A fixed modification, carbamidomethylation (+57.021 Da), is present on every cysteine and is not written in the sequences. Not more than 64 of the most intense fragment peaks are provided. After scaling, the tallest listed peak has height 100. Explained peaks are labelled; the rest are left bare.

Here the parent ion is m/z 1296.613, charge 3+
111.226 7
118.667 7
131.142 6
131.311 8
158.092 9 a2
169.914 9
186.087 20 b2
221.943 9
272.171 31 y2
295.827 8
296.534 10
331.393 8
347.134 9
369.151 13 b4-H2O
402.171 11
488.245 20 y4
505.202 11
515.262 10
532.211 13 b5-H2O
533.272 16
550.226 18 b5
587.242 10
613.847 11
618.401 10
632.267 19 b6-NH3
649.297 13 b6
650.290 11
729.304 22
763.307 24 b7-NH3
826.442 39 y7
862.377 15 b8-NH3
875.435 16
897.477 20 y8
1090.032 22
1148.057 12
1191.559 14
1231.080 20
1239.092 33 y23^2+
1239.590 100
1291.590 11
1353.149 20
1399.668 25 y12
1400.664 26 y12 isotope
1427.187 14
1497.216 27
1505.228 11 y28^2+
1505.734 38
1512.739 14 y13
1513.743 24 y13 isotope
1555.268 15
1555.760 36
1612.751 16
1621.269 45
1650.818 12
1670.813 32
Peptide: NANSYVMVGTFNLPSDGSAVDVHINMEQAPIQSEPR
Match probability: 0.90
Lower-ranked matches: none found
Formula: C166H259N47O57S2 | Intensity explained: 38% | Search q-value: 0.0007 | Taxon: Homo sapiens | Precursor neutral mass: 3886.817 Da

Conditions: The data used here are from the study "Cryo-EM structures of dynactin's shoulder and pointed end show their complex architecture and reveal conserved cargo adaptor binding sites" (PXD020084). Sample origin: Homo sapiens. Sample details: run type: fraction series; material: purified dynactin complex from brain; treatment: BS3 crosslinking; dose: 1.5 mM BS3; time: 2 hours crosslinking at 4 °C; extract: peptide size exclusion crosslink enrichment; fraction: SEC fraction 9. Cleaved with trypsin. Recorded on Orbitrap Fusion Lumos.